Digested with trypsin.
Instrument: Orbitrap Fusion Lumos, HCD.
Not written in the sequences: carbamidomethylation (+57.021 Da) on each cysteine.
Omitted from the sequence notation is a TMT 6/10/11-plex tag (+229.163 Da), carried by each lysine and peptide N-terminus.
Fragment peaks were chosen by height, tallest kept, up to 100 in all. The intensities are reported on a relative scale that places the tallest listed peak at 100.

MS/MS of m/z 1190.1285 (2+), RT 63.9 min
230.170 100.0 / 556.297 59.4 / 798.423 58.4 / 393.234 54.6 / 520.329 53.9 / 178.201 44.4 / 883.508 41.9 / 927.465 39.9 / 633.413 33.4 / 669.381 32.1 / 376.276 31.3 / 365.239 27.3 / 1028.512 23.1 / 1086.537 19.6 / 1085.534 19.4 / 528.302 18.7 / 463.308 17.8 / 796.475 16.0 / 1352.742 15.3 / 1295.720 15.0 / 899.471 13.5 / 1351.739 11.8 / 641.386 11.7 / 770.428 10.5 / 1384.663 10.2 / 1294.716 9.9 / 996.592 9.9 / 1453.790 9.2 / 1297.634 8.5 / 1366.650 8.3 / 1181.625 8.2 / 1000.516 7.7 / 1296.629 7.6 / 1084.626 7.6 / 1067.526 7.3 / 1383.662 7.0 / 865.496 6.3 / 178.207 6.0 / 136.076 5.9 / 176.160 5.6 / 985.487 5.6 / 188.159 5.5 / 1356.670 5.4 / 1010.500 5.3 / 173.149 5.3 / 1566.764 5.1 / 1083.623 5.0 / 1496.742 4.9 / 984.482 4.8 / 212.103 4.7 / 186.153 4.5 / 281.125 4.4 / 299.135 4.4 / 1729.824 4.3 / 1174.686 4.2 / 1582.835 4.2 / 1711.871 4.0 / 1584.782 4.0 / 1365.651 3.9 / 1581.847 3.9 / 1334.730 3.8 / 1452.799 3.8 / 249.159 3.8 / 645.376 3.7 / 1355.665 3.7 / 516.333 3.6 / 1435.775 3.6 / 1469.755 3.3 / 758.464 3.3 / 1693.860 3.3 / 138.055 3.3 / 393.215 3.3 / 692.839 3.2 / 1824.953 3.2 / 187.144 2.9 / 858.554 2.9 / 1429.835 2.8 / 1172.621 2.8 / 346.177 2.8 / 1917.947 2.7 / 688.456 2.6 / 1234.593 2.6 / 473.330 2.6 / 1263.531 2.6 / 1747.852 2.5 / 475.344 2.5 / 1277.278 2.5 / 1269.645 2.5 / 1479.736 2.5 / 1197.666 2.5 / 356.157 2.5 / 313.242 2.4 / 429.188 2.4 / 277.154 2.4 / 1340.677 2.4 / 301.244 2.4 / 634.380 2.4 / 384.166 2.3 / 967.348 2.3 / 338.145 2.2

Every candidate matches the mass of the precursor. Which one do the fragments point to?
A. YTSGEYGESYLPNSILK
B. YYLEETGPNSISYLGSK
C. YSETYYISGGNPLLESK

Chosen: B (YYLEETGPNSISYLGSK). b and y ions matched to peaks: 2 for A, 22 for B and 3 for C.

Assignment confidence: 0.99
Annotated peaks: 376.276: y1 | 463.308: y2 | 520.329: y3 | 633.413: y4 | 796.475: y5 | 883.508: y6 | 996.592: y7 | 1083.623: y8 | 1197.666: y9 | 1294.716: y10 | 1351.739: y11 | 1452.799: y12 | 393.234: b1 | 556.297: b2 | 669.381: b3 | 798.423: b4 | 927.465: b5 | 1028.512: b6 | 1085.534: b7 | 1296.629: b9 | 1383.662: b10 | 1496.742: b11 | 865.496: y6-H2O | 1435.775: y12-NH3 | 1693.860: y14-NH3 | 1010.500: b6-H2O | 1067.526: b7-H2O | 1365.651: b10-H2O | 1566.764: b12-NH3 | 1729.824: b13-NH3 | 365.239: a1 | 528.302: a2 | 641.386: a3 | 770.428: a4 | 899.471: a5 | 1000.516: a6 | 1355.665: a10 | 212.103: internal PN | 249.159: internal YL-CO | 277.154: internal YL | 281.125: internal PNS-H2O | 299.135: internal PNS | 356.157: internal GPNS | 136.076: immonium Y | 230.170: intact tag | 1086.537: b7 isotope | 1295.720: y10 isotope | 1297.634: b9 isotope | 1352.742: y11 isotope | 1356.670: a10 isotope | 1384.663: b10 isotope